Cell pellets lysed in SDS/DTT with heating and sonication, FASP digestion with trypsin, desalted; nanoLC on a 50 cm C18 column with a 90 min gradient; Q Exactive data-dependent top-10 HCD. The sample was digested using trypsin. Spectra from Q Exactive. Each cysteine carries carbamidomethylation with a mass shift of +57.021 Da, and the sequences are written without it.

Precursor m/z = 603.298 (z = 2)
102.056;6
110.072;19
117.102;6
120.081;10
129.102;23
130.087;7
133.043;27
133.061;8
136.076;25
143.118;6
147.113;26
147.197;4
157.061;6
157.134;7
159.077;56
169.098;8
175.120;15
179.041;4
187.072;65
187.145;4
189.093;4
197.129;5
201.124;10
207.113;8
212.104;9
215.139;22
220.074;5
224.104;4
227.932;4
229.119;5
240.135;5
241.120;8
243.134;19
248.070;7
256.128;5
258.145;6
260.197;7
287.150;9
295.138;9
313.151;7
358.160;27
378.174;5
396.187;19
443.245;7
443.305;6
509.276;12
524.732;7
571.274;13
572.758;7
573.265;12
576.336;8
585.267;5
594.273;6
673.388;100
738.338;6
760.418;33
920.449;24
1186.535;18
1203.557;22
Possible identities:
1. DAVCSPGGTTIK (confidence 0.99)
Share of listed intensity explained: 53%
Cleavages seen: 7 of 11
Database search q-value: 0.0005
Source protein: Pyrroline-5-carboxylate reductase (proC, A0AAF1DBA4)
Location: 232-243
Interpreted peaks: y1-H2O at 129.102 | y1-NH3 at 130.087 | imm. C(cam) at 133.043 | y1 at 147.113 | a2 at 159.077 | b2 at 187.072 | internal TI-CO at 187.145 | internal TI-H2O at 197.129 | internal PGG at 212.104 | internal TI at 215.139 | internal CS-CO at 220.074 | internal CS at 248.070 | a3 at 258.145 | y2 at 260.197 | internal PGGT at 313.151 | y6 at 576.336 | y7 at 673.388 | y8 at 760.418 | y9 at 920.449